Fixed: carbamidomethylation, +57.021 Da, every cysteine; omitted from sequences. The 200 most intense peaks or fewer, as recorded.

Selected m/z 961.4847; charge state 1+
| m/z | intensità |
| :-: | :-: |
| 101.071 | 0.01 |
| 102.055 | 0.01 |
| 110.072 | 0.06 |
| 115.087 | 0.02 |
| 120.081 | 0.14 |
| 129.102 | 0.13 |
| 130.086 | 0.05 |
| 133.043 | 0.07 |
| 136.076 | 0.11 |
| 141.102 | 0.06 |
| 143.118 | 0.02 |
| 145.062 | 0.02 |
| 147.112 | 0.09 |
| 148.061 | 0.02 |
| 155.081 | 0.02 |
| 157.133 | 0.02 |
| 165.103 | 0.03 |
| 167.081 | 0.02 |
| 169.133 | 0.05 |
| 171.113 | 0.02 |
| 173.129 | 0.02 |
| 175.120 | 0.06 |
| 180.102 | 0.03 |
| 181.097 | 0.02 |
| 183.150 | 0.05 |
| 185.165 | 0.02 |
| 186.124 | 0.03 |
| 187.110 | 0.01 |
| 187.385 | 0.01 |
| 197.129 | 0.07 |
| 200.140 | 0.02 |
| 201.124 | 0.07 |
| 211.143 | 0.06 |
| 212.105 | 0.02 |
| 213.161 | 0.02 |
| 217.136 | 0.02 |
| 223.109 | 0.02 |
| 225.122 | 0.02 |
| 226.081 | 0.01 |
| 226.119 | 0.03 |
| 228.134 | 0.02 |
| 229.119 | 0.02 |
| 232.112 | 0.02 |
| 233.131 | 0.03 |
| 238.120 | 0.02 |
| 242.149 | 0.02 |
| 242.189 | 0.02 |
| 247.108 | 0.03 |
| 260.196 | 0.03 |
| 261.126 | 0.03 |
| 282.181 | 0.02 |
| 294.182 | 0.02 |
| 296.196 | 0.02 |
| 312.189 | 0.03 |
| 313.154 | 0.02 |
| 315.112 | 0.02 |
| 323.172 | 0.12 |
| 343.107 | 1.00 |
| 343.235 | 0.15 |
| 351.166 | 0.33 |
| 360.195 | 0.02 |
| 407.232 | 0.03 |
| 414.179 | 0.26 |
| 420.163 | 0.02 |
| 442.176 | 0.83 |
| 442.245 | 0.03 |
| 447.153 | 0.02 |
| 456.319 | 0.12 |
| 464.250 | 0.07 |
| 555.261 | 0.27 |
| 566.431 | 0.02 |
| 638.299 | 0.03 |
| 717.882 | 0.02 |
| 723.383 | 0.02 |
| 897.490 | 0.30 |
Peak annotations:
- 147.112: y1 +K
- 260.196: y2 +I
- 407.232: y3 +M(ox)
- 343.107: b3 +(pyro)-QAC
- 442.176: b4 +V
- 555.261: b5 +L
- 129.102: y1-H2O
- 343.235: y3-CH4SO
- 456.319: y4-CH4SO
- 638.299: b6-CH4SO
- 155.081: a2
- 315.112: a3
- 414.179: a4
- 897.490: precursor-CH4SO
- 185.165: internal VL-CO
- 213.161: internal VL
- 233.131: internal LM(ox)-CO
- 261.126: internal LM(ox)
- 360.195: internal VLM(ox)
- 101.071: imm. Q
- 133.043: imm. C(cam)
ID: (pyro)-QACVLM(ox)IK
Match probability: 99%
Formula: C41H72N10O12S2
Calculated monoisotopic mass: 960.4773 Da
Precursor mass error: +0.2 ppm
Matched intensity: 62%
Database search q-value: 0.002
Protein match: Myosin-9 (Myh9, Q8VDD5)
Species: Mus musculus
Measured neutral mass: 960.477 Da

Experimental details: Species of origin: Mus musculus. The study asks whether obesity and type 2 diabetes-like metabolic conditions increase glycation, glycoxidation and carbonylation of proteins in antigen presenting cells. Dendritic cells were isolated from leptin-deficient Ob/Ob mice and age-matched C57BL/6 controls in biological triplicates, and label-free bottom-up proteomics mapped redox-mediated post-translational modifications. Proteolysis was carried out with trypsin. Instrument for these spectra: Q Exactive HF.